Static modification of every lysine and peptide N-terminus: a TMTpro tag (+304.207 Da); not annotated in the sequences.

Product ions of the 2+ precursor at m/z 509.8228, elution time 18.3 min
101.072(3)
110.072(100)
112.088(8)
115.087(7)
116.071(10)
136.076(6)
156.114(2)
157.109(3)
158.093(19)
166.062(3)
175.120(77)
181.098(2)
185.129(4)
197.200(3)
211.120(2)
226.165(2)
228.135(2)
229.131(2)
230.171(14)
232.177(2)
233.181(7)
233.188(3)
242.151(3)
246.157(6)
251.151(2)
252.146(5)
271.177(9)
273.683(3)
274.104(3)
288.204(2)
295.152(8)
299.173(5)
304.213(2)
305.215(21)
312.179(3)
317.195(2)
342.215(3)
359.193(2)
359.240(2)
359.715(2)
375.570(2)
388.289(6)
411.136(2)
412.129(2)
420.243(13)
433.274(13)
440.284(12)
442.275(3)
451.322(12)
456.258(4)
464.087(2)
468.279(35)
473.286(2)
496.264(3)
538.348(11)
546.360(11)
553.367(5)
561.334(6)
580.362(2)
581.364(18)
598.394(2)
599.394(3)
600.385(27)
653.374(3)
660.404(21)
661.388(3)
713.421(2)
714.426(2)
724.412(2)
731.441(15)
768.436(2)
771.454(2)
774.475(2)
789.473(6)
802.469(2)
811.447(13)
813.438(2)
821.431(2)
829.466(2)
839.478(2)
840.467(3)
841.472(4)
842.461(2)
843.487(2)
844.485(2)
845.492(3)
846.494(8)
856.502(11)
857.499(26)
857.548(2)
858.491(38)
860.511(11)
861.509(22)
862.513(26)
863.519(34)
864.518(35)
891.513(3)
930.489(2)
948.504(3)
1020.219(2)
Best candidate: GALNAIR [0.90]
Chemical formula: C38[13C]7H80N12[15N]2O12
Monoisotopic mass: 1017.6256 Da
Backbone bonds with an ion: 5 of 6
Protein match: Serine racemase (Srr, Q9QZX7)
Protein positions: 59-65
Species: Mus musculus
Precursor neutral mass: 1017.631 Da
Fragment assignments:
  175.120 y1
  660.404 b4
  305.215 cleaved tag
  158.093 y1-NH3
  731.441 b5
  433.274 b2
  546.360 b3
  271.177 y2-NH3
  112.088 R-NH3 immonium
  299.173 internal-ALN
  456.258 y4-NH3
  342.215 y3-NH3
  157.109 y1-H2O
  359.240 y3
  473.286 y4
  288.204 y2
Looks chimeric with: YIHSADIIHR, 3+, precursor 510.29. Ions: y2 312.179, y4 538.348, b2 581.364, y5 653.374, y6 724.412, y7 811.447, y8 948.504

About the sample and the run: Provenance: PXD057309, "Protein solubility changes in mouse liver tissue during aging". Organism: Mus musculus. Conditions of this sample: run type: fraction series; material: liver; fraction: 40. The digestion used trypsin. Recorded with HCD fragmentation (instrument: Orbitrap Exploris 480).